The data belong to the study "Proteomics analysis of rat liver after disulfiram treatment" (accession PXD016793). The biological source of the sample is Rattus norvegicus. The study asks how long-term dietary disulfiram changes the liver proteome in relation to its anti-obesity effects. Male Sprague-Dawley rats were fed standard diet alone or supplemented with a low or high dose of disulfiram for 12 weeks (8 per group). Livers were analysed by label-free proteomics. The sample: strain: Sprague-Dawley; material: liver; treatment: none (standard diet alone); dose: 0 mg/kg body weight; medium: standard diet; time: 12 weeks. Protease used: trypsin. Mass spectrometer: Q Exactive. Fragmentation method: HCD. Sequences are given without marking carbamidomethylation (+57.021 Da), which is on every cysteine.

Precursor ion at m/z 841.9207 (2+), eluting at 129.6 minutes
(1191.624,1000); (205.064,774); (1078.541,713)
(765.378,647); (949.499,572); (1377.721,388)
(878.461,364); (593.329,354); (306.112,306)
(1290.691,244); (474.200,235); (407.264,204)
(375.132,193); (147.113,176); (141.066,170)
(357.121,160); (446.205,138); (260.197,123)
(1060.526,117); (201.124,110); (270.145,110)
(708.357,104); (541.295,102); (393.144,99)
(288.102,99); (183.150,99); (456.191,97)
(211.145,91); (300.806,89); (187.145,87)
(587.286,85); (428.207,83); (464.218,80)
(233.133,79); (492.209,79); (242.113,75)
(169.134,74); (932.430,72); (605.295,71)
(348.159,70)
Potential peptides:
* M[+15.9949]GTSVLEALGDGEFIK: 0.99
Mods: oxidation on M1
Elemental formula: C73H119N17O26S
Theoretical neutral mass: 1681.8233 Da
Error: +2.1 ppm
Share of listed intensity explained: 84%
Backbone bonds with an ion: 13 of 15
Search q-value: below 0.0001
From protein: Phosphoenolpyruvate carboxykinase, cytosolic [GTP] (Pck1, P07379)
Location: 176-191
Order not fixed by the main ion series: M1-G2, G12-E13
Labelled peaks:
141.07,b2-CH4SO
147.11,y1
205.06,b2
242.11,b3-CH4SO
260.20,y2
288.10,b3-H2O
306.11,b3
375.13,b4-H2O
393.14,b4
407.26,y3
464.22,a5
474.20,b5-H2O
492.21,b5
541.30,b6-CH4SO
587.29,b6-H2O
593.33,y5
605.30,b6
708.36,y6
765.38,y7
878.46,y8
949.50,y9
1060.53,y10-H2O
1078.54,y10
1191.62,y11
1290.69,y12
1377.72,y13